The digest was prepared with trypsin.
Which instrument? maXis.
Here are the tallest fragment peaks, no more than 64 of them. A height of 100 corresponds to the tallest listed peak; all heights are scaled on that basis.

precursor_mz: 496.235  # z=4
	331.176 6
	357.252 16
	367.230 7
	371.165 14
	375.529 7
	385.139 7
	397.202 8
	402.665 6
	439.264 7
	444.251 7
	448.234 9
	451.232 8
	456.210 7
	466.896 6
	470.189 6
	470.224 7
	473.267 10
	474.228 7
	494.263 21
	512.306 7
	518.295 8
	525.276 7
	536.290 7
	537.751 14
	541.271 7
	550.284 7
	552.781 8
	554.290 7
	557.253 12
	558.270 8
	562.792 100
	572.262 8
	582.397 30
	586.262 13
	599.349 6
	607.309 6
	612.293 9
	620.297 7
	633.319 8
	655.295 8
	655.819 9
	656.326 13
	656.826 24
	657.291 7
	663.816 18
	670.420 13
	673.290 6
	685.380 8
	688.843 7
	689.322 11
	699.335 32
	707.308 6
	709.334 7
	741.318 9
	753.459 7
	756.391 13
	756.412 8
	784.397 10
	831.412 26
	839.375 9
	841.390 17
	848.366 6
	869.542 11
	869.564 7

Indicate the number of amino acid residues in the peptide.
Residue count: 18.

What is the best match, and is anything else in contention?
SPDDGIASDHRPTNAC[+57.0215]IR [almost certain, 99%]

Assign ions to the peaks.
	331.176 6 [n/a]
	357.252 16 [n/a]
	367.230 7 [n/a]
	371.165 14 [n/a]
	375.529 7 [y(9)^3+]
	385.139 7 [n/a]
	397.202 8 [n/a]
	402.665 6 [n/a]
	439.264 7 [n/a]
	444.251 7 [n/a]
	448.234 9 [y(3)]
	451.232 8 [n/a]
	456.210 7 [n/a]
	466.896 6 [n/a]
	470.189 6 [n/a]
	470.224 7 [n/a]
	473.267 10 [n/a]
	474.228 7 [n/a]
	494.263 21 [y(8)^2+]
	512.306 7 [n/a]
	518.295 8 [n/a]
	525.276 7 [n/a]
	536.290 7 [n/a]
	537.751 14 [n/a]
	541.271 7 [n/a]
	550.284 7 [n/a]
	552.781 8 [n/a]
	554.290 7 [n/a]
	557.253 12 [n/a]
	558.270 8 [n/a]
	562.792 100 [y(9)^2+]
	572.262 8 [n/a]
	582.397 30 [n/a]
	586.262 13 [n/a]
	599.349 6 [n/a]
	607.309 6 [n/a]
	612.293 9 [n/a]
	620.297 7 [y(10)^2+]
	633.319 8 [y(5)]
	655.295 8 [y(11)-NH3^2+]
	655.819 9 [n/a]
	656.326 13 [n/a]
	656.826 24 [n/a]
	657.291 7 [n/a]
	663.816 18 [y(11)^2+]
	670.420 13 [n/a]
	673.290 6 [n/a]
	685.380 8 [n/a]
	688.843 7 [n/a]
	689.322 11 [n/a]
	699.335 32 [y(12)^2+]
	707.308 6 [n/a]
	709.334 7 [n/a]
	741.318 9 [n/a]
	753.459 7 [n/a]
	756.391 13 [n/a]
	756.412 8 [n/a]
	784.397 10 [y(14)^2+]
	831.412 26 [y(7)]
	839.375 9 [n/a]
	841.390 17 [n/a]
	848.366 6 [n/a]
	869.542 11 [n/a]
	869.564 7 [n/a]

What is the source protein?
Exocyst complex component SEC10b (SEC10b, X5JB51), residues 678 to 695 (other genes whose proteins hold it: 3).

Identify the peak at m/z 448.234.
m/z 448.234 corresponds to y(3), i.e. the last 3 residues (CIR), charge 1+.

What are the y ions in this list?
y3, y5, y7, y8, y9, y10, y11, y12 and y14.